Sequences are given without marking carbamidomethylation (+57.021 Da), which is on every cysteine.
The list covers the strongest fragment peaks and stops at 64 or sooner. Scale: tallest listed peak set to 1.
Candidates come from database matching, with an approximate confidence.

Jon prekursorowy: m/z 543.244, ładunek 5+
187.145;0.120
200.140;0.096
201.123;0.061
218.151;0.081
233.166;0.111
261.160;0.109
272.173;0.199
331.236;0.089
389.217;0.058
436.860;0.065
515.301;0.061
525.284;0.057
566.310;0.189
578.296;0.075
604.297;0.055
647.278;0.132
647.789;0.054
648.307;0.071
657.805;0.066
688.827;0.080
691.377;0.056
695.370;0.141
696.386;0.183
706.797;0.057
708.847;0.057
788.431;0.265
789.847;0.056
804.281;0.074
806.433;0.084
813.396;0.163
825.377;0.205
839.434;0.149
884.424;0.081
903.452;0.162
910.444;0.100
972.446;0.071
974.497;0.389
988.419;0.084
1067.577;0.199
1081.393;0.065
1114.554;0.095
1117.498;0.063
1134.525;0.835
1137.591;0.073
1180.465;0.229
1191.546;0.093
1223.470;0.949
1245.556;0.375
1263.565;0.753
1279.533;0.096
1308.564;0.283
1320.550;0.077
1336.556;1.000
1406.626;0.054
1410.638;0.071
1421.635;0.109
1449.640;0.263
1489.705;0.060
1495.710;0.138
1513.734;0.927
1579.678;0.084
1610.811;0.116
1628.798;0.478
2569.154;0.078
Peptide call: VHK(succ)ECCHGDLLECADDRADLAK [0.40]
Precursor neutral mass: 2711.184 Da
Peak identities: 200.140 -> y2-18, 201.123 -> y2-17, 218.151 -> y2, 331.236 -> y3, 688.827 -> y12(2+), 788.431 -> y7, 789.847 -> b12(2+), 903.452 -> y8, 974.497 -> y9, 1117.498 -> y10-17, 1134.525 -> y10, 1223.470 -> b9, 1245.556 -> y11-18, 1263.565 -> y11, 1336.556 -> b10, 1421.635 -> a11, 1449.640 -> b11, 1489.705 -> y13

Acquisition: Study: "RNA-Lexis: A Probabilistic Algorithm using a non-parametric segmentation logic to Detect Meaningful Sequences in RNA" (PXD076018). Sample from Homo sapiens. Proteins were subjected to digestion with trypsin. The data come from Orbitrap Exploris 480. Fragment m/z values are singly charged equivalents where a charge could be assigned, and as recorded otherwise.